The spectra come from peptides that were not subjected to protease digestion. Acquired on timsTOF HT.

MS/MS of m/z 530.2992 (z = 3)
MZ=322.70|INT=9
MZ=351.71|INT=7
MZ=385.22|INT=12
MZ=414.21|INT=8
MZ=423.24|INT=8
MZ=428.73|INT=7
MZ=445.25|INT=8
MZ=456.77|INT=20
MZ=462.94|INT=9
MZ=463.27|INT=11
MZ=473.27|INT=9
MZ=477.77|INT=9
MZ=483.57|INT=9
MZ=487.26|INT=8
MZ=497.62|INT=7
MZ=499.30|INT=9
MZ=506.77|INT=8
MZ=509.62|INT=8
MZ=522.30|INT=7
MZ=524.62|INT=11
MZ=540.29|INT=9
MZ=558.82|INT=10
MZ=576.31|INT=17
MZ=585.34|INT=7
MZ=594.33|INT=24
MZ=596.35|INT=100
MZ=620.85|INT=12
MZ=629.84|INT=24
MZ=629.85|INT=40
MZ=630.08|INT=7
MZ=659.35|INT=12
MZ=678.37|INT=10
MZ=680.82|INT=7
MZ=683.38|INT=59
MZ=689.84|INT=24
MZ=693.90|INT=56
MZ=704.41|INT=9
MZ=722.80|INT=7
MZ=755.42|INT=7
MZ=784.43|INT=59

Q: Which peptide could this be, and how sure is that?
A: TTKAAGFKTSPGRPLG, probability 99%

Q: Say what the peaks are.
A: y6 596.35, y8 784.43, y7 683.38, y14++ 693.90, y13++ 629.84, y12++ 594.33, y9++ 456.77, b7-H2O 659.35, y13-H2O++ 620.85, parent-NH3+++ 524.62, y11++ 558.82, y5 499.30, b5 473.27, b9-NH3++ 445.25

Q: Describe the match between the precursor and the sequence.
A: The computed m/z is 530.2984; the error is therefore +1.6 ppm.